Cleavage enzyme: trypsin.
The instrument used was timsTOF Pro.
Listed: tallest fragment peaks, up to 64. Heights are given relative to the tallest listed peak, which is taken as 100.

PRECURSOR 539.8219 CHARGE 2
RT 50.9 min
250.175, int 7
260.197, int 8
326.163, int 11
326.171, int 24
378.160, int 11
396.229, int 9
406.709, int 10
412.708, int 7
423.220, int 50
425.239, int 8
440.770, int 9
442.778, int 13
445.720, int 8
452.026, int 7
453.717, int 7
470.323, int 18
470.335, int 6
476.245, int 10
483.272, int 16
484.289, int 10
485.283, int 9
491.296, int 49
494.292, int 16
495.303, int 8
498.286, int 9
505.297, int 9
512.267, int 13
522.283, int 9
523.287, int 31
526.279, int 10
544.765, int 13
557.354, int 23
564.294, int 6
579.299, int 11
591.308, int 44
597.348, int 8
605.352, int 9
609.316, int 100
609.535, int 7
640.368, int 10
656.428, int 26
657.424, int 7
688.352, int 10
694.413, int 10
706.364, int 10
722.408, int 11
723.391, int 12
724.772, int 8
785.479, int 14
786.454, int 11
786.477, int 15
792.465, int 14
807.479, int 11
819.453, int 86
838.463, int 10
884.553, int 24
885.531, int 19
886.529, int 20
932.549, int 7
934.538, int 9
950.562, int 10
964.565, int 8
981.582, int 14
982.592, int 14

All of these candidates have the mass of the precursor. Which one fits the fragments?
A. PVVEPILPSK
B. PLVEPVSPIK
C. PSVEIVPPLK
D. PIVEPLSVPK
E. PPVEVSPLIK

E fits best. Matched b and y ions by option: 5 for A, 6 for B, 7 for C, 3 for D and 14 for E.

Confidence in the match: 99%
Annotated peaks: b6 = 609.316, b8 = 819.453, b4 = 423.220, y9++ = 491.296, b6-H2O = 591.308, y6 = 656.428, y8 = 884.553, y5 = 557.354, a5 = 494.292, y9 isotope = 982.592, y7 = 785.479, y9 = 981.582, y8++ = 442.778, internal PVEVS = 512.267, b7-H2O = 688.352, b7 = 706.364, b5 = 522.283, y2 = 260.197, y9-NH3 = 964.565, b9 = 932.549, y4 = 470.335